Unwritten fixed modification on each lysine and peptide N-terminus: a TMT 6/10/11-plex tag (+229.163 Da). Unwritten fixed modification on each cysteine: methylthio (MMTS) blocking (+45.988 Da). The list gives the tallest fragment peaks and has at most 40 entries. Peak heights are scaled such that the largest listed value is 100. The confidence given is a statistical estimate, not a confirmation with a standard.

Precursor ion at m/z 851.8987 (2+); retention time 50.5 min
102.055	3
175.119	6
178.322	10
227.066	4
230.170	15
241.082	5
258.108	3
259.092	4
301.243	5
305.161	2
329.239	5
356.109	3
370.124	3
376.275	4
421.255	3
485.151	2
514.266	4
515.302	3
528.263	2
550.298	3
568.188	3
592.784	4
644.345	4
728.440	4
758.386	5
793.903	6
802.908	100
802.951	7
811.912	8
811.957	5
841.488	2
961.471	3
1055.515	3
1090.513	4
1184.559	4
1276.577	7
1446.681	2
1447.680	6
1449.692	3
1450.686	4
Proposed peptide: VGEENVS(ph)EEVFR (very strong, 99%)
PTMs: phosphorylation on S7
Precursor error: +0.9 ppm
Backbone bonds with an ion: 7 of 11
From protein: Histidine-rich calcium-binding protein (Hrc, Q9WVE4)
Location: 98-109
Order taken from the database: G2-E3, V6-E8, V10-F11
Assignments: 102.055 = imm E; 175.119 = y1; 230.170 = whole tag; 241.082 = EE-H2O internal; 259.092 = EE internal; 301.243 = a1; 305.161 = y2-NH3; 329.239 = b1; 421.255 = y3; 515.302 = b3; 550.298 = y4; 644.345 = b4; 758.386 = b5; 802.908 = precursor-H3PO4++; 961.471 = y8-H3PO4; 1055.515 = b8-H3PO4; 1090.513 = y9-H3PO4; 1184.559 = b9-H3PO4; 1276.577 = y11-H3PO4

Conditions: Derived from Mus musculus. Proteolysis: trypsin. Spectra were acquired on Orbitrap Fusion Lumos.